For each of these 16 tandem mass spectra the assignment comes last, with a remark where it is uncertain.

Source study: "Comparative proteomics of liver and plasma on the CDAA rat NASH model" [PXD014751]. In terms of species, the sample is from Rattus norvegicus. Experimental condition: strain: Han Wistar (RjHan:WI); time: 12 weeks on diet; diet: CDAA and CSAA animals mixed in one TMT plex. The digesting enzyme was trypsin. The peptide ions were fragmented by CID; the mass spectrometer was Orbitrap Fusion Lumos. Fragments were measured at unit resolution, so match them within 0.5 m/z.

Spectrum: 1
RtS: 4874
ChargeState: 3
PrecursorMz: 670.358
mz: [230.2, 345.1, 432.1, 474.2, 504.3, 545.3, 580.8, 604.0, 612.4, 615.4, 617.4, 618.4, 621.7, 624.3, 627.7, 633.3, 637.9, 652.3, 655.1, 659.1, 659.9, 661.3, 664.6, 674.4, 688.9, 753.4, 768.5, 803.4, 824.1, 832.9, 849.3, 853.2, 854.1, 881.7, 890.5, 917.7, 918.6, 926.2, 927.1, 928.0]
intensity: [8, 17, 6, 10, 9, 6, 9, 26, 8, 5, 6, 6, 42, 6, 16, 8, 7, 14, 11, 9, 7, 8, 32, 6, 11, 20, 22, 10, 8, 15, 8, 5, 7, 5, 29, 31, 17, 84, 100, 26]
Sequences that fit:
- (tmt)-DEAEEK(tmt)SEEK(tmt)Q (99%)
Formula: C76[13C]12H144N17[15N]3O32; Theoretical neutral mass: 2008.0569 Da; Explained intensity: 39%
Interpreted peaks:
* 504.3 = y2
* 633.3 = y3
* 849.3 = y5
* 604.0 = y6²⁺
* 768.5 = y9²⁺
* 832.9 = y10²⁺
* 345.1 = b1
* 474.2 = b2
* 545.3 = b3
* 674.4 = b4
* 803.4 = b5
* 580.8 = b6²⁺
* 624.3 = b7²⁺
* 688.9 = b8²⁺
* 753.4 = b9²⁺
* 621.7 = b10³⁺
* 824.1 = y10-H2O²⁺
* 664.6 = precursor-H2O³⁺

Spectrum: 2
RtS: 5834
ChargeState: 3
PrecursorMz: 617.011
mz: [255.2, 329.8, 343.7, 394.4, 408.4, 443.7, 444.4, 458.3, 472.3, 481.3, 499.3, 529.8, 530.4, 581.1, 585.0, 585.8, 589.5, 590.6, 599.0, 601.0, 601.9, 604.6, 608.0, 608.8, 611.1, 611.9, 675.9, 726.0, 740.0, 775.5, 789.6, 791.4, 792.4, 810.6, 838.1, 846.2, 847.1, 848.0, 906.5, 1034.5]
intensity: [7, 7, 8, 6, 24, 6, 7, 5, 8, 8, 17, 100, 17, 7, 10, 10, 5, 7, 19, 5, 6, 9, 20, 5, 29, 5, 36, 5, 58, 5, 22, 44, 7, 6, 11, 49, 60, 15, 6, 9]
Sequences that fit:
- (tmt)-K(tmt)VEQDYEQVPR (99%)
Formula: C76[13C]8H135N19[15N]2O25; Theoretical neutral mass: 1848.0147 Da; Explained intensity: 53%; Source protein: RCG28487 (Gbp7, A6HW64)
Interpreted peaks:
* 499.3 = y4
* 791.4 = y6
* 906.5 = y7
* 1034.5 = y8
* 343.7 = b2²⁺
* 408.4 = b3²⁺
* 472.3 = b4²⁺
* 529.8 = b5²⁺
* 675.9 = b7²⁺
* 740.0 = b8²⁺
* 789.6 = b9²⁺
* 838.1 = b10²⁺
* 255.2 = y2-NH3
* 481.3 = y4-H2O
* 792.4 = y6+i

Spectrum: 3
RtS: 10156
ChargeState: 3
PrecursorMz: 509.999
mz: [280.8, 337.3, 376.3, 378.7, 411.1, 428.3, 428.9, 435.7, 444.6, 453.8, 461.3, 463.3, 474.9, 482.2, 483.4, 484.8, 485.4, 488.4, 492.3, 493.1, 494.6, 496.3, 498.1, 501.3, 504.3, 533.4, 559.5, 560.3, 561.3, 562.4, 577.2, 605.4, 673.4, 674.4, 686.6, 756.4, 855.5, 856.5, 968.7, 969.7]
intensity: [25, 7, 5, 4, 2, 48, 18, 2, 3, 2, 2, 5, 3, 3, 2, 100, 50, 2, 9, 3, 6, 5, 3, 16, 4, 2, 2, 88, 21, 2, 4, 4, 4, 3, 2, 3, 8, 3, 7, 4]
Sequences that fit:
- (tmt)-GATAILVLPSK(tmt) (99%)
Formula: C65[13C]8H128N14[15N]2O18; Theoretical neutral mass: 1526.9802 Da; Explained intensity: 68%; Source protein: Long-chain fatty acid transport protein 5 (Slc27a5, Q9ES38)
Interpreted peaks:
* 376.3 = y1
* 463.3 = y2
* 560.3 = y3
* 280.8 = y3²⁺
* 673.4 = y4
* 337.3 = y4²⁺
* 756.4 = b6
* 855.5 = b7
* 428.3 = b7²⁺
* 968.7 = b8
* 484.8 = b8²⁺
* 533.4 = b9²⁺
* 561.3 = y3+i
* 856.5 = b7+i
* 969.7 = b8+i

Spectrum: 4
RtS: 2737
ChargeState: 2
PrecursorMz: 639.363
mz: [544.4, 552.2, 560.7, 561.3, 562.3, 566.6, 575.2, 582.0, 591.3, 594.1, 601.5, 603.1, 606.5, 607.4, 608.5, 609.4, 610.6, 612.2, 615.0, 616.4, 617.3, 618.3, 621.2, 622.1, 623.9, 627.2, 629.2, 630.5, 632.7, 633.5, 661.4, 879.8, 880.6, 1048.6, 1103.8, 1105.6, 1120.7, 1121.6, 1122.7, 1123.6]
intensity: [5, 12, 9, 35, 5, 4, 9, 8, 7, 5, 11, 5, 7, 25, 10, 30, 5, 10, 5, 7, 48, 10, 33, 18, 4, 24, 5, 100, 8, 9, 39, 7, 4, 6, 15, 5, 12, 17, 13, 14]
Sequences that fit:
- (tmt)-GASGDK(tmt)ER (80%)
Interpreted peaks:
* 661.4 = y3
* 617.3 = b5
* 1103.8 = b7
* 630.5 = precursor-H2O²⁺
* 618.3 = b5+i

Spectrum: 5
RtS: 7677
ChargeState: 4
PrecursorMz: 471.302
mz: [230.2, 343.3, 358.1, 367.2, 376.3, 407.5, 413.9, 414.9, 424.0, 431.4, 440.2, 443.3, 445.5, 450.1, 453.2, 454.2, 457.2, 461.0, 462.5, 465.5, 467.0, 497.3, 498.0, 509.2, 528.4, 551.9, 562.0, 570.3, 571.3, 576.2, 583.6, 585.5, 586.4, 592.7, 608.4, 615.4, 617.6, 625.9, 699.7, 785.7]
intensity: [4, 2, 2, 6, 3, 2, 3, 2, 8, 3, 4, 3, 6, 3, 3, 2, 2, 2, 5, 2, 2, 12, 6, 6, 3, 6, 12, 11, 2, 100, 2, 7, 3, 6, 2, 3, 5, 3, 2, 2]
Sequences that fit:
- (tmt)-RVFQEFIK(tmt)K(tmt) (99%)
Formula: C81[13C]12H151N18[15N]3O19; Theoretical neutral mass: 1881.1809 Da; Explained intensity: 15%
Interpreted peaks:
* 376.3 = y1
* 497.3 = y4²⁺
* 562.0 = y5²⁺
* 625.9 = y6²⁺
* 699.7 = y7²⁺
* 445.5 = b5²⁺
* 615.4 = b3-NH3

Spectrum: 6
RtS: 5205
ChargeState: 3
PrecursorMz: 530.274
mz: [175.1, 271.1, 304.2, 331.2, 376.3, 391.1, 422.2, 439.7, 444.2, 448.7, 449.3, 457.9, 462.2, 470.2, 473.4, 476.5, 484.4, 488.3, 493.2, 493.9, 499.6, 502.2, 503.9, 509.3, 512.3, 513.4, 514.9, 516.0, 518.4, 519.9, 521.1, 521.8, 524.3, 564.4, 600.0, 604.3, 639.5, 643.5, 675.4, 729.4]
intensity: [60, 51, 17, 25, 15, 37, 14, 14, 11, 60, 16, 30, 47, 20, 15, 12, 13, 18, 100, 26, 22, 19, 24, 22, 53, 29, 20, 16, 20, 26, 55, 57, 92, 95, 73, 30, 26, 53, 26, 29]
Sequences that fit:
- (tmt)-EGTGPATAAAAASER (90%)
Formula: C62[13C]4H110N19[15N]O25; Theoretical neutral mass: 1587.8056 Da; Explained intensity: 58%; Source protein: Protein mono-ADP-ribosyltransferase PARP12 (Parp12, A6IET7)
Interpreted peaks:
* 175.1 = y1
* 304.2 = y2
* 391.1 = y3
* 462.2 = y4
* 604.3 = y6
* 675.4 = y7
* 422.2 = b7²⁺
* 457.9 = b8²⁺
* 493.2 = b9²⁺
* 564.4 = b11²⁺
* 600.0 = b12²⁺
* 643.5 = b13²⁺
* 444.2 = y4-H2O
* 448.7 = b8-H2O²⁺
* 484.4 = b9-H2O²⁺
* 519.9 = b10-H2O²⁺
* 331.2 = a1
* 524.3 = precursor-H2O³⁺

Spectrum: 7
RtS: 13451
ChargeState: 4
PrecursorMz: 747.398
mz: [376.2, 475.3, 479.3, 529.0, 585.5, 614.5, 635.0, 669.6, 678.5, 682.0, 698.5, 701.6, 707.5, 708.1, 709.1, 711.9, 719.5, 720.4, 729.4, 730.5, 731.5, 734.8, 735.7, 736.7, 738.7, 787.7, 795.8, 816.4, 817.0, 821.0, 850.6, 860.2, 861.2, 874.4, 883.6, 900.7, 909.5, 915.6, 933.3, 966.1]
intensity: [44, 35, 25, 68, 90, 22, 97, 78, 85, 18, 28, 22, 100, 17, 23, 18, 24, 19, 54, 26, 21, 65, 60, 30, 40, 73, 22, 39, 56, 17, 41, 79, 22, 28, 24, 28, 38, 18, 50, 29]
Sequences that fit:
- (tmt)-ISALQSAGVIVSMSPAQLGTC(cam)M(ox)YK(tmt) (85%)
- (tmt)-ISALQSAGVIVSM(ox)SPAQLGTC(cam)MYK(tmt) (5%)
Formula: C124[13C]8H222N30[15N]2O39S3; Theoretical neutral mass: 2985.5743 Da; Explained intensity: 38%; Source protein: Succinate--CoA ligase [ADP/GDP-forming] subunit alpha, mitochondrial (Suclg1, P13086)
Interpreted peaks, assuming the first:
* 376.2 = y1
* 707.5 = y10²⁺
* 816.4 = y12²⁺
* 860.2 = y13²⁺
* 909.5 = y14²⁺
* 966.1 = y15²⁺
* 614.5 = b4
* 678.5 = b12²⁺
* 787.7 = b14²⁺
* 883.6 = b7-NH3
* 669.6 = b12-H2O²⁺
* 900.7 = b7 or y14-H2O²⁺

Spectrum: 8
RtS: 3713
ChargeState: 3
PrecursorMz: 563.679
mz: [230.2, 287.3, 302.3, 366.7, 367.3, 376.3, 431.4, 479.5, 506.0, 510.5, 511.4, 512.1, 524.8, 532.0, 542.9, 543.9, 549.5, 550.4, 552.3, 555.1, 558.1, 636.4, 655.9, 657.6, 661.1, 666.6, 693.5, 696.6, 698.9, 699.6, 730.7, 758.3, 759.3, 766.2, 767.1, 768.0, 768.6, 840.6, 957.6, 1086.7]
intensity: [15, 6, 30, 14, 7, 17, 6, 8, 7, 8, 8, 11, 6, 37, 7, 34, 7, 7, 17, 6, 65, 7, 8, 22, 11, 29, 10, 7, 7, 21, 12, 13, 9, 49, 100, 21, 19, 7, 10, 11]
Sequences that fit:
- (tmt)-GK(tmt)SPEEARK(tmt) (99%)
Formula: C65[13C]12H132N17[15N]3O21; Theoretical neutral mass: 1688.0190 Da; Explained intensity: 32%; Source protein: Glucose-6-phosphate isomerase (Gpi, Q6P6V0)
Interpreted peaks:
* 376.3 = y1
* 302.3 = y3²⁺
* 431.4 = y5²⁺
* 287.3 = b1
* 957.6 = b5
* 479.5 = b5²⁺
* 1086.7 = b6
* 543.9 = b6²⁺
* 657.6 = b8²⁺
* 366.7 = y4²⁺ or b3²⁺
* 558.1 = precursor-H2O³⁺

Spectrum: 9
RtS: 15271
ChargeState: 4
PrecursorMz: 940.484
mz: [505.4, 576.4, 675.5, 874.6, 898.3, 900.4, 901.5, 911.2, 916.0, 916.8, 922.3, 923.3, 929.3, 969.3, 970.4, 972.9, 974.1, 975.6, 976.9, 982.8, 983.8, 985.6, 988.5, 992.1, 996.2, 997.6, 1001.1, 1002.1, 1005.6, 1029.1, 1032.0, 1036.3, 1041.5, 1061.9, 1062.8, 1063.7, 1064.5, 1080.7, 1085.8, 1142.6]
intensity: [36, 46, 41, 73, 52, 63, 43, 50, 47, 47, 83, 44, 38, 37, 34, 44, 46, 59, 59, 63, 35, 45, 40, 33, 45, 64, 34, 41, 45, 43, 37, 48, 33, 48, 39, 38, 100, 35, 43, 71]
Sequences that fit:
- (tmt)-AFM(ox)EALQAGADISMIGQFGVGFYSAYLVAEK(tmt) (35%)
- (tmt)-AFMEALQAGADISM(ox)IGQFGVGFYSAYLVAEK(tmt) (25%)
Interpreted peaks, assuming the first:
* 505.4 = y2
* 576.4 = y3
* 675.5 = y4
* 898.3 = b15²⁺
* 1064.5 = b18²⁺

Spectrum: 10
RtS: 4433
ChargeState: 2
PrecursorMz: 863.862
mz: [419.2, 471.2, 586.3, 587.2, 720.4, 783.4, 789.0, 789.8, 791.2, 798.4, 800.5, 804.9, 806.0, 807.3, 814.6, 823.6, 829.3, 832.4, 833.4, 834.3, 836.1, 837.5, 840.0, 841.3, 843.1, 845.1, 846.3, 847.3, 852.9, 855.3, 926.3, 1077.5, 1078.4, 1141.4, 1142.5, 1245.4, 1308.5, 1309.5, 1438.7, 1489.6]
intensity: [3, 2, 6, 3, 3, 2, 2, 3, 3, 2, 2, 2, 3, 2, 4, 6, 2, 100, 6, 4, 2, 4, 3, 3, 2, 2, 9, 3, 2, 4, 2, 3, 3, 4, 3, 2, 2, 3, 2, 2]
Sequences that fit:
- (tmt)-QIDNEC(cam)M(ox)GDEDR (90%)
Formula: C63[13C]4H108N19[15N]O29S2; Theoretical neutral mass: 1725.7137 Da; Explained intensity: 9%; Source protein: Apolipoprotein B-100 (Apob, Q7TMA5)
Interpreted peaks:
* 419.2 = y3
* 1141.4 = y9
* 586.3 = b3
* 1308.5 = b9
* 720.4 = y6-H2O
* 1142.5 = y9+i

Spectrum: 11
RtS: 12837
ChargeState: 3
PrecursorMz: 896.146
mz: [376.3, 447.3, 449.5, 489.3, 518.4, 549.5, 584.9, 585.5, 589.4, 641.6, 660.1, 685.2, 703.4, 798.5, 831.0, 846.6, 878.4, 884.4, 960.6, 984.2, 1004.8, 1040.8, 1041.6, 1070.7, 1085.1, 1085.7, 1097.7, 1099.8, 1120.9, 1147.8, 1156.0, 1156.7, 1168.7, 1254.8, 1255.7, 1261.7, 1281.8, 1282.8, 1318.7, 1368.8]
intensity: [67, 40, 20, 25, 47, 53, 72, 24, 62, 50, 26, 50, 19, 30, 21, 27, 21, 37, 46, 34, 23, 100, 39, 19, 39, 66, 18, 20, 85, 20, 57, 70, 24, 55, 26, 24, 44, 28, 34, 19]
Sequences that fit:
- (tmt)-QQLEEALNVAQEEEGSLAAAK(tmt) (90%)
Formula: C109[13C]8H194N28[15N]2O41; Theoretical neutral mass: 2685.4227 Da; Explained intensity: 40%; Source protein: Cingulin (Cgn, A0ABK0LBY8)
Interpreted peaks:
* 376.3 = y1
* 447.3 = y2
* 518.4 = y3
* 589.4 = y4
* 846.6 = y7
* 1254.8 = b9
* 1085.1 = b18²⁺
* 1120.9 = b19²⁺
* 1156.0 = b20²⁺
* 984.2 = b16-H2O²⁺
* 1040.8 = b17-H2O²⁺
* 1255.7 = b9+i

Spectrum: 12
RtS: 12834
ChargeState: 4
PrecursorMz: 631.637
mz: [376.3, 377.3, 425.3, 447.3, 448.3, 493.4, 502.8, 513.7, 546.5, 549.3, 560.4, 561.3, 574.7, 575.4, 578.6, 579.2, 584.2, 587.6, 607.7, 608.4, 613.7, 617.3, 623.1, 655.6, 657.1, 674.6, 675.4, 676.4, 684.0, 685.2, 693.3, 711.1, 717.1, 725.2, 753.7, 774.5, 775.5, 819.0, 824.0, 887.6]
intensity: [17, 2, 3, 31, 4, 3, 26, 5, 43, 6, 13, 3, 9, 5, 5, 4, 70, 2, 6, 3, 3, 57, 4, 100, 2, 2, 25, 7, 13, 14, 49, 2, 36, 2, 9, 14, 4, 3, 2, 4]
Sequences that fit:
- (tmt)-NLVNK(tmt)EVLHMLVDLAK(tmt) (99%)
Formula: C106[13C]12H202N25[15N]3O29S; Theoretical neutral mass: 2522.5227 Da; Explained intensity: 87%; Source protein: Glucose-6-phosphate isomerase (Gpi, Q6P6V0)
Interpreted peaks:
* 376.3 = y1
* 447.3 = y2
* 560.4 = y3
* 675.4 = y4
* 774.5 = y5
* 887.6 = y6
* 685.2 = b8²⁺
* 753.7 = b9²⁺
* 502.8 = b9³⁺
* 819.0 = b10²⁺
* 546.5 = b10³⁺
* 584.2 = b11³⁺
* 617.3 = b12³⁺
* 655.6 = b13³⁺
* 693.3 = b14³⁺
* 717.1 = b15³⁺
* 377.3 = y1+i
* 448.3 = y2+i
* 561.3 = y3+i
* 676.4 = y4+i
* 775.5 = y5+i

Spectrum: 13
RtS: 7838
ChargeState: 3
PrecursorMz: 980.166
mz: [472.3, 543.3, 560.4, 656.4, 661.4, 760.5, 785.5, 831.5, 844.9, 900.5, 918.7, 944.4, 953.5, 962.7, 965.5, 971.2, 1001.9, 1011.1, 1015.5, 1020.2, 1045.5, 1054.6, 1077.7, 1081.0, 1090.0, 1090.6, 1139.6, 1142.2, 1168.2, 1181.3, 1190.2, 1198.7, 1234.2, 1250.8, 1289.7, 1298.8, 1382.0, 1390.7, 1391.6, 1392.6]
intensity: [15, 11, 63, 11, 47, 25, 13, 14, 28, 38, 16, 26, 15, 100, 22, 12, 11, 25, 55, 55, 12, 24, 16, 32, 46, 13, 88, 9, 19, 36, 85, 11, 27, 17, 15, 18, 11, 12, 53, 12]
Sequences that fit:
- (tmt)-LEAIEDDSARETESSSASAVTPSK(tmt) (99%)
Formula: C116[13C]8H206N30[15N]2O49; Theoretical neutral mass: 2937.4820 Da; Explained intensity: 84%; Source protein: Ubiquitin carboxyl-terminal hydrolase (Usp14, Q5U2N2)
Interpreted peaks:
* 560.4 = y3
* 661.4 = y4
* 760.5 = y5
* 831.5 = y6
* 918.7 = y7
* 1250.8 = y11
* 962.7 = y17²⁺
* 1020.2 = y18²⁺
* 1077.7 = y19²⁺
* 1142.2 = y20²⁺
* 1198.7 = y21²⁺
* 1234.2 = y22²⁺
* 1298.8 = y23²⁺
* 472.3 = b2
* 543.3 = b3
* 656.4 = b4
* 785.5 = b5
* 900.5 = b6
* 1015.5 = b7
* 844.9 = b13²⁺
* 1054.6 = b18²⁺
* 1090.0 = b19²⁺
* 1139.6 = b20²⁺
* 1190.2 = b21²⁺
* 953.5 = y17-H2O²⁺
* 1289.7 = y23-H2O²⁺
* 1001.9 = b17-H2O²⁺
* 1045.5 = b18-H2O²⁺
* 1081.0 = b19-H2O²⁺
* 1181.3 = b21-H2O²⁺
* 1011.1 = b17²⁺ or y18-H2O²⁺

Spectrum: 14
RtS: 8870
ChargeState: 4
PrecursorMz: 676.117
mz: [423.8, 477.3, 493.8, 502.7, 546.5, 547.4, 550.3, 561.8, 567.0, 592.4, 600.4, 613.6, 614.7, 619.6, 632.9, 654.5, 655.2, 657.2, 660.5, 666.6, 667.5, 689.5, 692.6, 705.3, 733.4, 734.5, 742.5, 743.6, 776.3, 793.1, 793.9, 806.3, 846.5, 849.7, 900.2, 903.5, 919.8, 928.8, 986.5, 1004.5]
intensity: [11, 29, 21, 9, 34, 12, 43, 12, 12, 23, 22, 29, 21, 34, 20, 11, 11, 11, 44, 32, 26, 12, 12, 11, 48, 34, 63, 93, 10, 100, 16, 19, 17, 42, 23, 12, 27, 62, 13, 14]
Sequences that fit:
- (tmt)-TSEWIGTLVEQHRETLDTK(tmt) (99%)
Formula: C113[13C]8H195N29[15N]2O38; Theoretical neutral mass: 2700.4488 Da; Explained intensity: 64%
Interpreted peaks:
* 477.3 = y2
* 592.4 = y3
* 546.5 = y7²⁺
* 743.6 = y10²⁺
* 793.1 = y11²⁺
* 849.7 = y12²⁺
* 900.2 = y13²⁺
* 928.8 = y14²⁺
* 619.6 = y14³⁺
* 657.2 = y15³⁺
* 733.4 = b4
* 846.5 = b5
* 903.5 = b6
* 1004.5 = b7
* 632.9 = b14³⁺
* 666.6 = b15³⁺
* 742.5 = b17³⁺
* 776.3 = b18³⁺
* 986.5 = b7-H2O
* 806.3 = b12²⁺ or y5

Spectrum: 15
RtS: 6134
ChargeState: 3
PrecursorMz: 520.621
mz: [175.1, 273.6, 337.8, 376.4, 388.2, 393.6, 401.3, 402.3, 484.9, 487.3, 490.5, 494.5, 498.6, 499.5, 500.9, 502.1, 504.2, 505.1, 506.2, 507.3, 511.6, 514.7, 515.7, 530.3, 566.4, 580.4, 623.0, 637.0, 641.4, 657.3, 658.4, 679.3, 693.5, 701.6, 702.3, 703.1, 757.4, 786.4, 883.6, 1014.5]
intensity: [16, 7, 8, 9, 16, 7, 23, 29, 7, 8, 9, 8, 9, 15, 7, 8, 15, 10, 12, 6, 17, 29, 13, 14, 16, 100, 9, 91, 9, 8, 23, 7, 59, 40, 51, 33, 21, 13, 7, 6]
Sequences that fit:
- (tmt)-C(cam)RQEVQELLR (99%)
Formula: C62[13C]4H115N20[15N]O20S; Theoretical neutral mass: 1558.8453 Da; Explained intensity: 57%
Interpreted peaks:
* 175.1 = y1
* 401.3 = y3
* 530.3 = y4
* 658.4 = y5
* 757.4 = y6
* 1014.5 = y8
* 273.6 = b2²⁺
* 337.8 = b3²⁺
* 402.3 = b4²⁺
* 580.4 = b7²⁺
* 637.0 = b8²⁺
* 693.5 = b9²⁺
* 641.4 = y5-NH3
* 657.3 = b3-NH3
* 786.4 = b4-NH3
* 514.7 = precursor-H2O³⁺

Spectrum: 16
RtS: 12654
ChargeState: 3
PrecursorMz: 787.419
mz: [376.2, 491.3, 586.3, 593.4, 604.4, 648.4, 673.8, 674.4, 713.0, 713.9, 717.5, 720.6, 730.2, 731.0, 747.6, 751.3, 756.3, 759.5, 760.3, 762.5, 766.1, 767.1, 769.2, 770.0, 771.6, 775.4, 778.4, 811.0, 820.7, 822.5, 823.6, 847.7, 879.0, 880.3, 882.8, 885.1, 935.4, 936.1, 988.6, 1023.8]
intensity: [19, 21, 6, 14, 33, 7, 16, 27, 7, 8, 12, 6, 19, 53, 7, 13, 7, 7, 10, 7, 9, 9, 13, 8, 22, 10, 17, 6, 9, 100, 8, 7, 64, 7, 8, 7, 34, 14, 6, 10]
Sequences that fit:
- (tmt)-TYVPM(ox)TEDIYNAIIDK(tmt) (90%)
Formula: C101[13C]8H172N20[15N]2O33S; Theoretical neutral mass: 2359.2387 Da; Explained intensity: 51%
Interpreted peaks:
* 376.2 = y1
* 491.3 = y2
* 604.4 = y3
* 717.5 = y4
* 762.5 = y11²⁺
* 593.4 = b3
* 648.4 = b9²⁺
* 730.2 = b10²⁺
* 822.5 = b12²⁺
* 879.0 = b13²⁺
* 935.4 = b14²⁺
* 586.3 = y3-H2O